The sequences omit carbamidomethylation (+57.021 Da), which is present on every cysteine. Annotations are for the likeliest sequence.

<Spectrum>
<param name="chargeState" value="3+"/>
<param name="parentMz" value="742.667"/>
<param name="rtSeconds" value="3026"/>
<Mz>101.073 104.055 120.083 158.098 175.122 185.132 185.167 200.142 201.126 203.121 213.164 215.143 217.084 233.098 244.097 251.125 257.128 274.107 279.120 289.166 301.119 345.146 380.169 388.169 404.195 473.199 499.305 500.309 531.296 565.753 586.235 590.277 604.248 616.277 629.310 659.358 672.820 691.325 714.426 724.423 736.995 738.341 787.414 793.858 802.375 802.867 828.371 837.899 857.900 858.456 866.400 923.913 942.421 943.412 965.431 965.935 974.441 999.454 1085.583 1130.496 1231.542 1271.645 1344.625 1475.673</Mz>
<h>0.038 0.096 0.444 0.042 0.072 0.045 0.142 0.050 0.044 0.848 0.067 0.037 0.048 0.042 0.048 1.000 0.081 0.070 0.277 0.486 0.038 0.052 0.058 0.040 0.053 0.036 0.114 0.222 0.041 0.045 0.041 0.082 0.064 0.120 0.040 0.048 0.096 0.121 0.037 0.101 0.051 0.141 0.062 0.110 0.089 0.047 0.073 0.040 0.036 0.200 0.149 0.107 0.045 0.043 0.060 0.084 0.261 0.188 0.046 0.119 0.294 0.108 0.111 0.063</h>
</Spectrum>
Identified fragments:
  175.122 y1
  289.166 y2
  404.195 y3
  590.277 y4
  691.325 y5
  999.454 y8
  1130.496 y9
  565.753 y9 2+
  1231.542 y10
  616.277 y10 2+
  1344.625 y11
  672.820 y11 2+
  1475.673 y12
  738.341 y12 2+
  802.375 y13 2+
  866.400 y15 2+
  923.913 y16 2+
  974.441 y17 2+
  279.120 b2
  380.169 b3
  793.858 y13-NH3 2+
  965.431 y17-H2O 2+
  965.935 y17-NH3 2+
  251.125 a2
  736.995 precursor-NH3 3+
  215.143 internal IT
  217.084 internal TD
  233.098 internal MT
  244.097 internal DGA
  257.128 internal GAQ
  274.107 internal TDG
  345.146 internal TDGA
  388.169 internal GAQM
  101.073 imm(Q)
  104.055 imm(M)
  120.083 imm(F)
Leading candidate: FMTDGAQMITMGNHTWDNR 99%
Modified residues: none
Theoretical neutral mass: 2224.9452 Da
Share of listed intensity explained: 66%
Backbone bonds with an ion: 14 of 18
From protein: 2'3' and 3'5' cyclic nucleotide monophosphates phosphodiesterase involved in biofilm formation (pdeB, A0A1D2KHD5)
Location: 55-73
Apparently also in the isolation window: LVGENIAQQLENR/2 at m/z 742.41, with b2 213.164, y4 531.296, y5 659.358, y6 787.414, y7 858.456, y9 1085.583, y11 1271.645

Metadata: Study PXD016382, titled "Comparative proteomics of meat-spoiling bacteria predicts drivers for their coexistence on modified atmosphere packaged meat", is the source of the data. Conditions of this sample: material: bacterial cells; medium: meat simulation medium; time: exponential growth phase. Digest: trypsin. Fragment spectra were generated by HCD and measured on Q Exactive HF-X.